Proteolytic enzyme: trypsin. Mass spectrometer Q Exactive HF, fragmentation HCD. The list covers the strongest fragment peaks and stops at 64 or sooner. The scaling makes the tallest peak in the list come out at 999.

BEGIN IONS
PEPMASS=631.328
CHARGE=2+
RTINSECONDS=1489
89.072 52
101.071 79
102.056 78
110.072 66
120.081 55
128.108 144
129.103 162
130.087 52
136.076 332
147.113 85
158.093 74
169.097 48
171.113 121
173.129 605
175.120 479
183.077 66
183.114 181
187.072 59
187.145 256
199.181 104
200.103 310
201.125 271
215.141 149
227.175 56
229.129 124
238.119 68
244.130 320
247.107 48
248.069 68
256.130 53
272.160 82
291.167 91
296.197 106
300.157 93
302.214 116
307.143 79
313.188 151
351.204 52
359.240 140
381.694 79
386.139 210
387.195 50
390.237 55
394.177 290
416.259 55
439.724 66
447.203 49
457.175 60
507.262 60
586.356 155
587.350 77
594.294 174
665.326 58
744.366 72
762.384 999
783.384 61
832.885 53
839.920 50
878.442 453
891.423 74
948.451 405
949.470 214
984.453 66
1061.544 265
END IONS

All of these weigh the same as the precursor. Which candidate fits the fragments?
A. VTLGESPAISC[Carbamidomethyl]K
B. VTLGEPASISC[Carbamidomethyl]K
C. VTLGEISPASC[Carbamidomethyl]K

B = VTLGEPASISC[Carbamidomethyl]K. Matching the b and y ions to the spectrum gives 10 for A, 12 for B and 9 for C.

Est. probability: 99%
Annotation:
m/z 147.113: y1
m/z 307.143: y2
m/z 394.177: y3
m/z 507.262: y4
m/z 594.294: y5
m/z 665.326: y6
m/z 762.384: y7
m/z 381.694: y7(2+)
m/z 891.423: y8
m/z 948.451: y9
m/z 1061.544: y10
m/z 201.125: b2
m/z 129.103: y1-18
m/z 130.087: y1-17
m/z 744.366: y7-18
m/z 183.114: b2-18
m/z 296.197: b3-18
m/z 173.129: a2
m/z 169.097: internal PA
m/z 171.113: internal LG
m/z 187.072: internal GE
m/z 187.145: internal TL-28
m/z 215.141: internal TL
m/z 238.119: internal PAS-18
m/z 248.069: internal SC[Carbamidomethyl]
m/z 256.130: internal PAS
m/z 272.160: internal TLG
m/z 300.157: internal LGE
m/z 102.056: imm. E